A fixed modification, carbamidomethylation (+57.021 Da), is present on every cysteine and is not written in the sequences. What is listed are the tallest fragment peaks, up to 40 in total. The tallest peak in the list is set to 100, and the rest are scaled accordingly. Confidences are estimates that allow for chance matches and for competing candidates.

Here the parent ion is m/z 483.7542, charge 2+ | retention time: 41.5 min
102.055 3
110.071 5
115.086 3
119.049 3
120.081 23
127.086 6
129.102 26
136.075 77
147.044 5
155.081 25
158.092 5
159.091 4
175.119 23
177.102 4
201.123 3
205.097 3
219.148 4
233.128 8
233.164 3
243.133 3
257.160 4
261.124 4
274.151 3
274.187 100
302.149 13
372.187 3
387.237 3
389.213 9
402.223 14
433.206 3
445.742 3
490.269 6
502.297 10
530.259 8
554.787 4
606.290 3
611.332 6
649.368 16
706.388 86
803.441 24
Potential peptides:
- YPGFLDVR, probability 0.99
Monoisotopic mass: 965.4971 Da
Precursor error: -3.3 ppm
Matched intensity: 84%
Cleavages seen: 7 of 7
Protein's organism: Homo sapiens
Neutral mass: 965.494 Da
Fragment assignments:
102.055 3 (n/a)
110.071 5 (n/a)
115.086 3 (n/a)
119.049 3 (n/a)
120.081 23 (imm(F))
127.086 6 (internal PG-CO)
129.102 26 (n/a)
136.075 77 (imm(Y))
147.044 5 (n/a)
155.081 25 (internal PG)
158.092 5 (y1-NH3)
159.091 4 (n/a)
175.119 23 (y1)
177.102 4 (internal GF-CO)
201.123 3 (n/a)
205.097 3 (internal GF)
219.148 4 (n/a)
233.128 8 (a2)
233.164 3 (n/a)
243.133 3 (n/a)
257.160 4 (y2-NH3)
261.124 4 (b2)
274.151 3 (n/a)
274.187 100 (y2)
302.149 13 (internal PGF)
372.187 3 (y3-NH3)
387.237 3 (n/a)
389.213 9 (y3)
402.223 14 (y7++)
433.206 3 (internal GFLD)
445.742 3 (n/a)
490.269 6 (n/a)
502.297 10 (y4)
530.259 8 (internal PGFLD)
554.787 4 (n/a)
606.290 3 (n/a)
611.332 6 (n/a)
649.368 16 (y5)
706.388 86 (y6)
803.441 24 (y7)

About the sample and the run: Origin (species): Homo sapiens. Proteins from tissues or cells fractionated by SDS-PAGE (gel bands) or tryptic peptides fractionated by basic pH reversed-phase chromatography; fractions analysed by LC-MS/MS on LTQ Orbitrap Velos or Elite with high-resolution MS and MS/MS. Recorded for this sample: clinical group: histologically normal; time: fetal; material: liver; extract: SDS-PAGE gel protein fractionation; method: gel fractionation, LTQ Orbitrap Velos; fraction: 12. Proteolysis: trypsin. Spectra were acquired by HCD fragmentation.